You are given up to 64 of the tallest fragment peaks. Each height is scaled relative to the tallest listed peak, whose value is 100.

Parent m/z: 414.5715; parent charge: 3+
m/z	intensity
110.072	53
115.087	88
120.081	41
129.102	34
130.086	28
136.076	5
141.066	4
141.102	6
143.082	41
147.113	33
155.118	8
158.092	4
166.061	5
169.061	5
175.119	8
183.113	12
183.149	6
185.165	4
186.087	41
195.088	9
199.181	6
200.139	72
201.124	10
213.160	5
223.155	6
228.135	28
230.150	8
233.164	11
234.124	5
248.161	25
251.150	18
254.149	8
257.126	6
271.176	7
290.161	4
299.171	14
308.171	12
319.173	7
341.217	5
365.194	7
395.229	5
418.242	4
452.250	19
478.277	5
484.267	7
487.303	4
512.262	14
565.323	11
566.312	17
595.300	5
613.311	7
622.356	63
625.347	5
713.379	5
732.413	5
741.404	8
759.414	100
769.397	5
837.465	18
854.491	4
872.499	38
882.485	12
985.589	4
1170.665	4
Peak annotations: 110.072 (H immonium), 115.087 (a2), 120.081 (F immonium), 129.102 (y1-H2O), 130.086 (y1-NH3), 143.082 (b2), 147.113 (y1), 158.092 (AN-CO internal), 186.087 (AN internal), 195.088 (HG internal), 200.139 (NI-CO internal), 223.155 (LH-CO internal), 228.135 (NI internal), 230.150 (y2-H2O), 248.161 (y2), 251.150 (LH internal), 257.126 (b3), 299.171 (ANI internal), 308.171 (LHG internal), 341.217 (NIL internal), 365.194 (HGLG internal), 395.229 (y3), 452.250 (y4), 478.277 (NILH internal), 622.356 (y6), 741.404 (y7-H2O), 759.414 (y7), 854.491 (y8-H2O), 872.499 (y8), 985.589 (y9), 1170.665 (y11)
Match: AANILHGLGFTK (0.99)
Mods: none
Formula: C57H92N16O15
Monoisotopic mass: 1240.6928 Da
Error: -0.1 ppm
Explained intensity: 77%
Neutral mass: 1240.693 Da

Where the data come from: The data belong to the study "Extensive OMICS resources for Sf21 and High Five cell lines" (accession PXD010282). Species listed for the study: Spodoptera frugiperda and Trichoplusia ni. Enzymatic digestion was performed using trypsin. Where isotope peaks gave a fragment's charge, it was converted to its singly charged m/z.